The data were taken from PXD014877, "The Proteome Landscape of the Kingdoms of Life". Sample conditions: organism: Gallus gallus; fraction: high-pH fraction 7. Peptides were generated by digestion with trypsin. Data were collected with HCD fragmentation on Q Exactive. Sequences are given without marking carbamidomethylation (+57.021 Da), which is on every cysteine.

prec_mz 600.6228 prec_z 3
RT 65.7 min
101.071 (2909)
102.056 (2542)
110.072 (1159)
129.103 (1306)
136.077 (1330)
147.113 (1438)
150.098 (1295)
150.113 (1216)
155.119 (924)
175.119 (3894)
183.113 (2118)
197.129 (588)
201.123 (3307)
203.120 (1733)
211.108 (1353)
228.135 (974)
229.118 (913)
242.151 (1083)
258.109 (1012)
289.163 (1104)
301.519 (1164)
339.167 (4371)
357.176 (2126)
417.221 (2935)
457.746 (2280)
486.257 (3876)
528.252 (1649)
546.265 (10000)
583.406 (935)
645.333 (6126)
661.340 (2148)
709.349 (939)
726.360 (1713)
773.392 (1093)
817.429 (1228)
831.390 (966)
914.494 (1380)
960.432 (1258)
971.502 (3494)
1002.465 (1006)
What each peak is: y1 175.119, y2 289.163, y3 417.221, y4 546.265, y5 645.333, y6 773.392, y8 1002.465, b2 229.118, b3 357.176, y4-18 528.252, b2-18 211.108, b3-18 339.167, b6-18 709.349, a1 102.056, a2 201.123, int VQ 228.135, int QL 242.151, int QE 258.109, immonium Q 101.071
Suggested sequence: EVQLQEADNQVEQNR, 99%
Modified residues: none
Calculated mass: 1798.8446 Da
Precursor mass error: +1.1 ppm
Explained intensity: 60%
Cleavages seen: 9 of 14
Source protein: Rho GTPase-activating protein 10 (ARHGAP10, A0A8V0XLZ2)
Protein positions: 157-171
Precursor neutral mass: 1798.847 Da
Residues the ladder does not order: E1-V2, L4-A7, D8-N9